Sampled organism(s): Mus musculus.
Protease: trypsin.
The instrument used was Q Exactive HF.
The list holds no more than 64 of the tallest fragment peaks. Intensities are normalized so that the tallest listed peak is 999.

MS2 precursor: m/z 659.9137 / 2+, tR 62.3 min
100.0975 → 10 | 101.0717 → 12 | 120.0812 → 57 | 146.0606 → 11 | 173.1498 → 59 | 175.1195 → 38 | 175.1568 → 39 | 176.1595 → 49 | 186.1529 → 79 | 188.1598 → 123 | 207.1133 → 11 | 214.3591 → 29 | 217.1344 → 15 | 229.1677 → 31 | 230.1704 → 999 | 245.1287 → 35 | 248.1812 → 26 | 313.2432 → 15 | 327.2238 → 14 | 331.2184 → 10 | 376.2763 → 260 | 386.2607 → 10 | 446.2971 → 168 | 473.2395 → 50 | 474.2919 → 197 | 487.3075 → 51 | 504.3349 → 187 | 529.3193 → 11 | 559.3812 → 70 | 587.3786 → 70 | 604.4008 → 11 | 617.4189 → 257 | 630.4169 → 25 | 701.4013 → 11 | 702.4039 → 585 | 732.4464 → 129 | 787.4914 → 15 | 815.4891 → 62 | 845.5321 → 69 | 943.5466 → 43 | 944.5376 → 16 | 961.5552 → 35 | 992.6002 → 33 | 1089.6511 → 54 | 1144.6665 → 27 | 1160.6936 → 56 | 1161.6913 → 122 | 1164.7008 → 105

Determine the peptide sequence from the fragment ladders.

Neutral mass 1317.813 Da (precursor m/z 659.9137, 2+).

Here is the y series, read from the C-terminus and starting from water plus a proton (19.018):
y1 376.2763: +357.2585 = K(+229.16)
y2 504.3349: +128.0586 = Q
y3 617.4189: +113.0840 = L/I
y4 732.4464: +115.0275 = D
y5 845.5321: +113.0857 = L/I
y6 992.6002: +147.0681 = F
Remaining mass between the last y ion and MH+: 326.22 = P with the terminal +229.16

Beginning at a proton (1.007), read the b ions from the N-terminus:
b1 327.2238: +326.2165 = P with the terminal +229.16
b2 474.2919: +147.0681 = F
b3 587.3786: +113.0867 = L/I
b4 702.4039: +115.0253 = D
b5 815.4891: +113.0852 = L/I
b6 943.5466: +128.0575 = Q
Final b -> MH+ less water: 357.26 = K(+229.16)

Peptide matched to the spectrum: (+229.16)-PFLDIQK(+229.16), computed mass 1317.806 Da. Caveat: nothing in these steps tells L from I.

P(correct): 99%
Peak labels: 376.28 (y1 +K(+229.16)); 504.33 (y2 +Q); 617.42 (y3 +I); 732.45 (y4 +D); 845.53 (y5 +L); 992.60 (y6 +F); 327.22 (b1 +(+229.16)-P); 474.29 (b2 +F); 587.38 (b3 +L); 702.40 (b4 +D); 815.49 (b5 +I); 943.55 (b6 +Q); 487.31 (y2-NH3); 446.30 (a2); 559.38 (a3); 787.49 (a5); 101.07 (immonium Q); 120.08 (immonium F); 230.17 (tag ion)